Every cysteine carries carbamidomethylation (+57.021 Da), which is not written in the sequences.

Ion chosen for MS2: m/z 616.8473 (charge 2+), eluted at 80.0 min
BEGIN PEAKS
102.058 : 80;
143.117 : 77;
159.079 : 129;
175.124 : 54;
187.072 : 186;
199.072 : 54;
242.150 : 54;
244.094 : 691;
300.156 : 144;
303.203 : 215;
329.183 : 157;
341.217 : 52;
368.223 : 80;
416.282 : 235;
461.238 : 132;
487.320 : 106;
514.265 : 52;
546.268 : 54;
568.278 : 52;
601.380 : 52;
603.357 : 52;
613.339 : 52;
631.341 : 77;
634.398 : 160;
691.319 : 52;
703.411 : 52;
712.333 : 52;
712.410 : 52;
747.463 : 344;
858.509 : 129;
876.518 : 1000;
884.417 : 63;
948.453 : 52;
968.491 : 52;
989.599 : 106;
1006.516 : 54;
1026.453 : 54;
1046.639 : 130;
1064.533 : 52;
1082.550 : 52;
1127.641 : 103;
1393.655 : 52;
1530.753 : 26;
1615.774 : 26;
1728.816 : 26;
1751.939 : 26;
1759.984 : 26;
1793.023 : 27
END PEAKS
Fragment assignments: 303.20 is y3; 416.28 is y4; 487.32 is y5; 634.40 is y6; 747.46 is y7; 876.52 is y8; 989.60 is y9; 1046.64 is y10; 187.07 is b2; 244.09 is b3; 858.51 is y8-H2O; 159.08 is a2; 242.15 is AGI internal; 300.16 is GIE internal; 341.22 is AIGV internal; 461.24 is ELFA internal
Best match: DAGIELFAIGVK
Confidence in the match: near certain
Modifications: none
Formula: C57H93N13O17
Calculated monoisotopic mass: 1231.6812 Da
Precursor error: -1.0 ppm
Backbone bonds with an ion: 8 of 11
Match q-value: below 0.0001
Precursor neutral mass: 1231.680 Da
Order not fixed by the main ion series: D1-A2, G10-K12

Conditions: Material from Cyprinus carpio was analysed. Sample conditions: material: skin mucus; treatment: non-exposed control; group: non-exposed control. Proteins were subjected to digestion with trypsin. The mass spectrometer used for acquisition was TripleTOF 5600.